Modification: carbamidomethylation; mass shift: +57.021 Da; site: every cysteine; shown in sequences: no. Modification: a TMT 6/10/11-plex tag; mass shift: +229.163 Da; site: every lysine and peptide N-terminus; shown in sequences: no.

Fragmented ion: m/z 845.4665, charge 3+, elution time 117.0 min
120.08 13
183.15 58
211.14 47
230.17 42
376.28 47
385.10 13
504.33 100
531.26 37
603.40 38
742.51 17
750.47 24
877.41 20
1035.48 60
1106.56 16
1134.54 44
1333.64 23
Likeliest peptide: VSCWDTGVAQPLLQFVGAK (very likely, 90%)
Modifications: only the fixed ones
Molecular formula: C110[13C]8H186N26[15N]2O31S
Calculated mass: 2533.3769 Da
Matched intensity: 86%
Bonds covered: 8 of 18
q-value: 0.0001
Precursor neutral mass: 2533.378 Da
Order not shown by the fragments: V1-D5, T6-G7, A9-Q10, P11-Q14, G17-A18
Peak assignments: {"y1": 376.28, "y3": 504.33, "y4": 603.40, "y5": 750.47, "b5": 877.41, "b7": 1035.48, "b8": 1134.54, "b10": 1333.64, "PL-CO internal": 183.15, "PL internal": 211.14, "Imm-F": 120.08, "whole tag": 230.17}

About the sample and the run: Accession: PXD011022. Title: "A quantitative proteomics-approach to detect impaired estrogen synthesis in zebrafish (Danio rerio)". The analysed material came from Danio rerio. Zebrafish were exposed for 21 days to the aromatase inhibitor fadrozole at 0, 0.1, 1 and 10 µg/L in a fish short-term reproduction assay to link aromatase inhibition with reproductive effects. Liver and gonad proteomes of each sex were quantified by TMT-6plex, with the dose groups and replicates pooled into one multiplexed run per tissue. Sample conditions: material: liver; time: 21 days exposure. Proteins were digested with trypsin. Tandem mass spectra were obtained on Q Exactive.